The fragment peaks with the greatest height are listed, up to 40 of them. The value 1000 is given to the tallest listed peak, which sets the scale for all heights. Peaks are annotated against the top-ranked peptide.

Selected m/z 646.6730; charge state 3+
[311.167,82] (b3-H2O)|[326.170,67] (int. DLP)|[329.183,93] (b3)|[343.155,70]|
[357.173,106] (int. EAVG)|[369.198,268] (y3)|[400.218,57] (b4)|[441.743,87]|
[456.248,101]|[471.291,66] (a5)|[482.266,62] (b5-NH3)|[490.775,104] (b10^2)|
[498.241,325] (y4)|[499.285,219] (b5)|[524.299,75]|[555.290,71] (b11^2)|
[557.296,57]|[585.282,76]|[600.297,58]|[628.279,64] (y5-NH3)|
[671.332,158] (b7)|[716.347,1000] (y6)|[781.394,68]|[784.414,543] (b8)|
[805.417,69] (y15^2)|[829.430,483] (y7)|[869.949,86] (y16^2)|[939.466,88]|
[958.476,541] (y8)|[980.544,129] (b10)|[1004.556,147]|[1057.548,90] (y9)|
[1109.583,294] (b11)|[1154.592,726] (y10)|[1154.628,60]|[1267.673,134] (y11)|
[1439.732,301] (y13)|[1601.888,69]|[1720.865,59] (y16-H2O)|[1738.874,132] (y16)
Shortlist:
1) AKEAVGDLPVELAFEGHR [99%]
Formula: C86H136N24O27
Matched intensity: 87%
Bond coverage: 12 of 17
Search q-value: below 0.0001
Protein match: Carboxypeptidase S (CCNA_00773, A0A0H3C6J6)
Protein positions: 380-397
Observed mass: 1936.997 Da
Order not fixed by the main ion series: A1-K2, G6-D7, A13-F14, G16-R18

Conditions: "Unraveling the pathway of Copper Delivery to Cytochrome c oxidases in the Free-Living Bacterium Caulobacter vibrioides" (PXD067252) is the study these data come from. The sample analysed here came from Caulobacter vibrioides NA1000. Sample details: strain: NA1000; material: whole cells. The peptides result from digestion with trypsin. The mass spectrometer was timsTOF Pro.